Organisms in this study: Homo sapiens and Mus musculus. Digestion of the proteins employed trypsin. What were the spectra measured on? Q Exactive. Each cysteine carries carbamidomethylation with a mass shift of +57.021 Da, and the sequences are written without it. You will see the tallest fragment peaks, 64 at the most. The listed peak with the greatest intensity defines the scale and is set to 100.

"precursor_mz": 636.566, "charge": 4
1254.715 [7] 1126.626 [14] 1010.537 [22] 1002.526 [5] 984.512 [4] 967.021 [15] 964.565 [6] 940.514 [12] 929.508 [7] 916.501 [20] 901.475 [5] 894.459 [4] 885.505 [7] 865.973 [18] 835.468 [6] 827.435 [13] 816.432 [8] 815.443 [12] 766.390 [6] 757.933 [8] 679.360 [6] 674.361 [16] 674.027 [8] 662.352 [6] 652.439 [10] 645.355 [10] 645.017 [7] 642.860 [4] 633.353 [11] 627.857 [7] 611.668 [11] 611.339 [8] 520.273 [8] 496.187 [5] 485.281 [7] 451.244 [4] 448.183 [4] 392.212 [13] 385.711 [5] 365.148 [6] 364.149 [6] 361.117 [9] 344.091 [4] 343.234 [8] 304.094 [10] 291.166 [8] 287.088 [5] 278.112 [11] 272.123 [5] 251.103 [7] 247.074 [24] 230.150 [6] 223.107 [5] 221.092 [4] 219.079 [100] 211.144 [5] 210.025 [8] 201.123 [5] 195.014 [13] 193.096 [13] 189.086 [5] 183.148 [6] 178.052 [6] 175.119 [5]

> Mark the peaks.
mz,ion
189.086,internal-ST
193.096,internal-GY-28
219.079,a2
221.092,internal-GY
223.107,internal-YS-28
230.150,internal-TK
247.074,b2
251.103,internal-YS
278.112,internal-GGY
291.166,y3
304.094,b3
361.117,b4
364.149,internal-TDF
365.148,internal-GGYS
385.711,y7^2
392.212,y4
520.273,y5
611.339,y17^3
611.668,y17^3 iso1
627.857,y12^2
633.353,y6
645.017,y18^3
645.355,y18^3 iso1
674.027,y19^3
674.361,y19^3 iso1
757.933,y14^2
766.390,y22^3
815.443,y15^2
827.435,y8
865.973,y16^2
916.501,y17^2
940.514,y9
967.021,y18^2
1010.537,y19^2
1126.626,y11
1254.715,y12

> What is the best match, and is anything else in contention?
DMGGYSTTTDFIKSVIGHLQTKGS
Match confidence: 0.99
Runners-up: nothing close

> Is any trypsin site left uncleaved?
2, on the C-terminal side of K13 and K22.